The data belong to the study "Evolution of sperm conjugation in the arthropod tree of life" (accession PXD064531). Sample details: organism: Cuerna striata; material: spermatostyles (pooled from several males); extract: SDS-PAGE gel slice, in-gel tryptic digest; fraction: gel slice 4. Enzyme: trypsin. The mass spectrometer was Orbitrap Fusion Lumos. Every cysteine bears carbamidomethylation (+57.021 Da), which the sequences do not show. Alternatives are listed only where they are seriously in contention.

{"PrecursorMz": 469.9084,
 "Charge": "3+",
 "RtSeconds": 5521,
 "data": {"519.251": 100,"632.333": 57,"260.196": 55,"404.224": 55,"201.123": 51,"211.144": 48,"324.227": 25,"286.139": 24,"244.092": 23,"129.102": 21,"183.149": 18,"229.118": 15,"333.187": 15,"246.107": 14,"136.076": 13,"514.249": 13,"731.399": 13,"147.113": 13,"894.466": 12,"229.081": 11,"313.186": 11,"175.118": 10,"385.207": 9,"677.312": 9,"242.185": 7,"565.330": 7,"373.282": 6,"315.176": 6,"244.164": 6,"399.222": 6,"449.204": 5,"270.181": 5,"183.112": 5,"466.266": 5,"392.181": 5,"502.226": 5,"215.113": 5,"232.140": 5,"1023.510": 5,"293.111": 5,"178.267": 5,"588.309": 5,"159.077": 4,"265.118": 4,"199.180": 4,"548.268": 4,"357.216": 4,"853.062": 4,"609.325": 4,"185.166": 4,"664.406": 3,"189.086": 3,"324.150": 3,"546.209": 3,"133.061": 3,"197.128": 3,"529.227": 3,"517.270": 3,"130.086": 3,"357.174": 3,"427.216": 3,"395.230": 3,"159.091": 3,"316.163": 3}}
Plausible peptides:
* DLGVEYVIDATGR (99%)
Calculated mass: 1406.7042 Da | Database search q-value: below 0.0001 | Source protein: Glyceraldehyde 3-phosphate dehydrogenase NAD(P) binding domain-containing protein (g.25440, A0A1B6EKT3)
Fragment ions: 175.118 is y(1) | 232.140 is y(2) | 333.187 is y(3) | 404.224 is y(4) | 519.251 is y(5) | 632.333 is y(6) | 731.399 is y(7) | 894.466 is y(8) | 1023.510 is y(9) | 229.118 is b(2) | 286.139 is b(3) | 385.207 is b(4) | 514.249 is b(5) | 677.312 is b(6) | 215.113 is y(2)-NH3 | 315.176 is y(3)-H2O | 316.163 is y(3)-NH3 | 502.226 is y(5)-NH3 | 201.123 is a(2) | 159.077 is TG internal | 265.118 is EY-CO internal | 270.181 is LGV internal | 293.111 is EY internal | 392.181 is VEY internal | 399.222 is LGVE internal | 449.204 is GVEY internal | 136.076 is imm(Y)